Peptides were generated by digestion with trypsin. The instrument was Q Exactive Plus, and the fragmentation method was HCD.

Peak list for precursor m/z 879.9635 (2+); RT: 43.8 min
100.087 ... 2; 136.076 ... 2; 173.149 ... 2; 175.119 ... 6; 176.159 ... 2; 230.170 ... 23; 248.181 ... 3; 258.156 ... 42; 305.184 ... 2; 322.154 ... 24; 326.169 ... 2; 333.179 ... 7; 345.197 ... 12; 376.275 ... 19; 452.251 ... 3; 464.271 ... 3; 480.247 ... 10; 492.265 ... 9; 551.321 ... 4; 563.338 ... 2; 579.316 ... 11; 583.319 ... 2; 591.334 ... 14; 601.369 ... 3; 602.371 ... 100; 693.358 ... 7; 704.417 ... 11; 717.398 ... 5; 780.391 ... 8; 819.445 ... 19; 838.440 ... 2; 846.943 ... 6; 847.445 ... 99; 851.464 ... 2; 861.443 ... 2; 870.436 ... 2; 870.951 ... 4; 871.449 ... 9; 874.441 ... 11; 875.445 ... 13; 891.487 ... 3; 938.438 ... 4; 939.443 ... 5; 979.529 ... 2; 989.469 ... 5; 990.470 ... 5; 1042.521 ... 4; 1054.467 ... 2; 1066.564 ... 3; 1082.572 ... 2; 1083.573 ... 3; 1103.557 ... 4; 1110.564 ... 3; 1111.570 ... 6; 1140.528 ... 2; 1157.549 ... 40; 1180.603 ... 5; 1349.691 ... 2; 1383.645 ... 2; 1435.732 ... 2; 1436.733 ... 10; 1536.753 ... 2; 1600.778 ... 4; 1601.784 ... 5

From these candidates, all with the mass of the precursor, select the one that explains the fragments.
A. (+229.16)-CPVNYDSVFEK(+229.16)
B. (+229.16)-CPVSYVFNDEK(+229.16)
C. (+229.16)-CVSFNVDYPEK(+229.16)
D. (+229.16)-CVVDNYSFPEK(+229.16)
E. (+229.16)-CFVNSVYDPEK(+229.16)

Answer: E
How many b and y ions match? 3 for A, 3 for B, 7 for C, 5 for D and 14 for E.

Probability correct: 99%
Fragment annotation:
376.275: y1
602.371: y3
717.398: y4
979.529: y6
1066.564: y7
1180.603: y8
333.179: b1
480.247: b2
579.316: b3
693.358: b4
780.391: b5
1042.521: b7
1157.549: b8
1383.645: b10
861.443: b6-H2O
1140.528: b8-NH3
305.184: a1
452.251: a2
551.321: a3
870.951: parent-H2O++
871.449: parent-NH3++
136.076: immonium Y
230.170: cleaved tag